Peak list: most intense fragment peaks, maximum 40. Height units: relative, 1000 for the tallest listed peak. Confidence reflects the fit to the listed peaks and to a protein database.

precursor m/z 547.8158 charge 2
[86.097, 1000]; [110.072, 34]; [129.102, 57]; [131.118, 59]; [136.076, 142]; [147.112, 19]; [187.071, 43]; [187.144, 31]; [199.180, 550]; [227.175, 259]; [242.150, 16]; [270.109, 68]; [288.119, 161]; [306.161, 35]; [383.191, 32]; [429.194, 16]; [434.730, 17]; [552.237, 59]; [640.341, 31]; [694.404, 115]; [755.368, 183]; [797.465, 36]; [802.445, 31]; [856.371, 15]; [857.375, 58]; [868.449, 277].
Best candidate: LLIDADHLGK
Confidence: 90%
Modifications: none | Error: +3.5 ppm | Share of listed intensity explained: 74% | Cleavages seen: 4 of 9 | Protein's organism: Pseudomonas putida | Order not fixed by the main ion series: A5-G9
Identified fragments:
immonium L/I	86.10
a2	199.18
y8	868.45
b2	227.18
y7	755.37
y1-18	129.10
internal DA	187.07
immonium H	110.07
y6	640.34
y1	147.11
y8^2	434.73

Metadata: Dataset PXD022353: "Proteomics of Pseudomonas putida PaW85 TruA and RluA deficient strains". Material from Pseudomonas putida KT2440 was analysed. Sample details: strain: PaW85 (KT2440 isogenic); material: whole cells; genotype: wild type; medium: M9 glucose + casamino acids; time: mid-log phase. The protease here was trypsin. Acquired on LTQ Orbitrap XL.